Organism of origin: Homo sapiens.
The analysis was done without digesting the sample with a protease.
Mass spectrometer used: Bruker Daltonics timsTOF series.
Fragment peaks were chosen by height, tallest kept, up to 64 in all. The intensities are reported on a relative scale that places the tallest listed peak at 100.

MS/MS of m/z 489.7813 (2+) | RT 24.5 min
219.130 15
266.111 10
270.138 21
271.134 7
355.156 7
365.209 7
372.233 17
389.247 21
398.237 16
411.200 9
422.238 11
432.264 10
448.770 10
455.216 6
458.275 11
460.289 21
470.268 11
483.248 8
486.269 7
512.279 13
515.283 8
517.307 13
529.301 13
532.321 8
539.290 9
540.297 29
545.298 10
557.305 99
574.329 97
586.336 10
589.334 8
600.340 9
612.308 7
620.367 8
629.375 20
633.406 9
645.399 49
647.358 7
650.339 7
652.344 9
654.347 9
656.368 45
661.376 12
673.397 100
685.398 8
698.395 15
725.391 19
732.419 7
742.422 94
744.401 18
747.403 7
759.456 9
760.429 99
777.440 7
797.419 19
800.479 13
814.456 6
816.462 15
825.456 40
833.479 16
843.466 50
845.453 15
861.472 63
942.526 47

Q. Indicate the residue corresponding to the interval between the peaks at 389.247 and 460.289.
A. gap=71.042; residue=alanine (A); residue mass=71.037

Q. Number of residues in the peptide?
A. 9 residues in total.

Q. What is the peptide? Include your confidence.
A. KFLANVSTV
P(correct): 0.99

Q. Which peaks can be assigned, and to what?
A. 219.130 = y2 | 389.247 = b3 | 398.237 = LANV internal | 422.238 = b8-H2O²⁺ | 460.289 = b4 | 557.305 = b5-NH3 | 574.329 = b5 | 645.399 = a6 | 656.368 = b6-NH3 | 673.397 = b6 | 742.422 = b7-H2O | 760.429 = b7 | 833.479 = a8 | 843.466 = b8-H2O | 861.472 = b8

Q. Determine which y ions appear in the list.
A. y2.

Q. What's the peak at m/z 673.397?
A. m/z 673.397 is due to b6, that is, the first 6 residues (KFLANV), charge 1+.

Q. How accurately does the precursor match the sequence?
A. The mass error is -6.7 ppm, as the calculated m/z is 489.7846.

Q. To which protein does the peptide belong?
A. Hemoglobin subunit alpha (HBA, P01966, Bos taurus), residues 128 to 136.